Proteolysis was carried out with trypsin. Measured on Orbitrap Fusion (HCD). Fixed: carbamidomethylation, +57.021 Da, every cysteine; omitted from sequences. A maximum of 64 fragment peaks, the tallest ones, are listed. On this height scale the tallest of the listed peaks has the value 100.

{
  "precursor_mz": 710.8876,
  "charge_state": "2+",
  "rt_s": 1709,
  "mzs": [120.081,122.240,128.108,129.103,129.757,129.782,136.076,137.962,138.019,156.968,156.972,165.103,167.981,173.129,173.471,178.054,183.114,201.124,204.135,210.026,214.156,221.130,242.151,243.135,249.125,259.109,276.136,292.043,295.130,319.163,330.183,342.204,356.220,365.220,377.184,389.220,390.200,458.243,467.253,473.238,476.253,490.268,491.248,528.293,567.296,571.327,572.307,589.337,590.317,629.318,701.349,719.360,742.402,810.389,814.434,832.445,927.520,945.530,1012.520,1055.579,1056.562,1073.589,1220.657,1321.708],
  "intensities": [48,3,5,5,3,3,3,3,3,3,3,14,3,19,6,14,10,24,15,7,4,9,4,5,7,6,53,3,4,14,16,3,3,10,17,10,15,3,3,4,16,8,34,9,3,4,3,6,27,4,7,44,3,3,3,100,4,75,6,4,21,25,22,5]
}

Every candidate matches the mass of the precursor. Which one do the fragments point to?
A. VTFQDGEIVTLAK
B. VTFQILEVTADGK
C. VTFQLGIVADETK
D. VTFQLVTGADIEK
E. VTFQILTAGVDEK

Option B. Matched b and y ions: 6 for A, 14 for B, 8 for C, 8 for D and 9 for E.

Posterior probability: 0.99
Ion assignments:
m/z 832.445: y(8)
m/z 945.530: y(9)
m/z 276.136: internal-FQ
m/z 120.081: imm. F
m/z 719.360: y(7)
m/z 491.248: y(5)
m/z 590.317: y(6)
m/z 1073.589: y(10)
m/z 201.124: b(2)
m/z 1220.657: y(11)
m/z 1056.562: y(10)-NH3
m/z 173.129: a(2)
m/z 377.184: internal-TFQ
m/z 330.183: b(3)-H2O
m/z 476.253: b(4)
m/z 204.135: y(2)
m/z 390.200: y(4)
m/z 319.163: y(3)
m/z 183.114: b(2)-H2O
m/z 389.220: internal-FQI
m/z 221.130: internal-TF-CO
m/z 528.293: y(10)-H2O^2
m/z 490.268: internal-TFQI
m/z 249.125: internal-TF
m/z 701.349: y(7)-H2O
m/z 589.337: b(5)
m/z 243.135: internal-LE
m/z 1321.708: y(12)
m/z 129.103: y(1)-H2O
m/z 214.156: internal-QI-CO
m/z 242.151: internal-QI
m/z 473.238: y(5)-H2O
m/z 927.520: y(9)-H2O
m/z 1055.579: y(10)-H2O
m/z 571.327: b(5)-H2O
m/z 572.307: b(5)-NH3
m/z 458.243: b(4)-H2O
m/z 814.434: b(7)-NH3
m/z 342.204: internal-LEV
m/z 356.220: internal-ILE